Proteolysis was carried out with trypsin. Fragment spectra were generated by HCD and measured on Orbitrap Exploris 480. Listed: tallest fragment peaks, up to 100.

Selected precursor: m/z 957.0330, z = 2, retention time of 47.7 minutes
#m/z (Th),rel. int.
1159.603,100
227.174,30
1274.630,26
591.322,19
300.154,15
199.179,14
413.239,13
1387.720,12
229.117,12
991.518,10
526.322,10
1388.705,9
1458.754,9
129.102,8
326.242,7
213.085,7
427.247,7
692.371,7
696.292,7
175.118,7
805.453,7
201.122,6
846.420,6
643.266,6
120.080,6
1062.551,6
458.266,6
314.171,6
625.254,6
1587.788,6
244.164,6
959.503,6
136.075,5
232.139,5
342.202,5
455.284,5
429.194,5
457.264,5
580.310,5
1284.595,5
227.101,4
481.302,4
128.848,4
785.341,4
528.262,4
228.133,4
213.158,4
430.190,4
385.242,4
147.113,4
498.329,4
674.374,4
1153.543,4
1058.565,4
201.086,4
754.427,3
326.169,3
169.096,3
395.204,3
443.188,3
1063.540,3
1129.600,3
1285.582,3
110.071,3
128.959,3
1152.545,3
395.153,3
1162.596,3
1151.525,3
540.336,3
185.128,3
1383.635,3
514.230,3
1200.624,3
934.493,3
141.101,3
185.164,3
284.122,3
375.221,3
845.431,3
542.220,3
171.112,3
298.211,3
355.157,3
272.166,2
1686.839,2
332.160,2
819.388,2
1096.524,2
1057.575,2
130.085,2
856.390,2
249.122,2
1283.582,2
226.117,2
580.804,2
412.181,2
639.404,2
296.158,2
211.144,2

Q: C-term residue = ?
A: Arginine (R).

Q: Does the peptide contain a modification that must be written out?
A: No reportable modification.

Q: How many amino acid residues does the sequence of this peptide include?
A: It has 18 residues.

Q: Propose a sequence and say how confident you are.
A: LLVEALDPAGELTPVYGR 90%

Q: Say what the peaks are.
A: 136.075 [Y immonium] | 141.101 [int(PA-CO)] | 169.096 [int(PA)] | 175.118 [y(1)] | 185.128 [int(AL)] | 185.164 [int(LV-CO)] | 199.179 [a(2)] | 201.086 [int(EA)] | 201.122 [int(VE-CO)] | 213.085 [int(DP)] | 213.158 [int(LV)] | 226.117 [int(PAG)] | 227.174 [b(2)] | 229.117 [int(VE)] | 232.139 [y(2)] | 284.122 [int(DPA)] | 296.158 [int(EAL-H2O)] | 300.154 [int(VEA)] | 314.171 [int(EAL)] | 326.169 [int(LDP)] | 326.242 [b(3)] | 342.202 [int(LVE)] | 355.157 [int(PAGE)] | 395.204 [y(3)] | 413.239 [int(LVEA)] | 429.194 [int(EALD)] | 455.284 [b(4)] | 498.329 [a(5)] | 526.322 [b(5)] | 580.310 [y(11)++] | 591.322 [y(5)] | 639.404 [b(6)] | 692.371 [y(6)] | 754.427 [b(7)] | 805.453 [y(7)] | 934.493 [y(8)] | 991.518 [y(9)] | 1062.551 [y(10)] | 1159.603 [y(11)] | 1274.630 [y(12)] | 1387.720 [y(13)] | 1458.754 [y(14)] | 1587.788 [y(15)]

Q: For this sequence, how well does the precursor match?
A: Referenced to the computed m/z of 957.0226, the error is +10.9 ppm.

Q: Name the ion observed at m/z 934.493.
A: The ion observed at m/z 934.493 is y(8). It represents the last 8 residues (ELTPVYGR), charge 1+.

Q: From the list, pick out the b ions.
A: b2, b3, b4, b5, b6 and b7.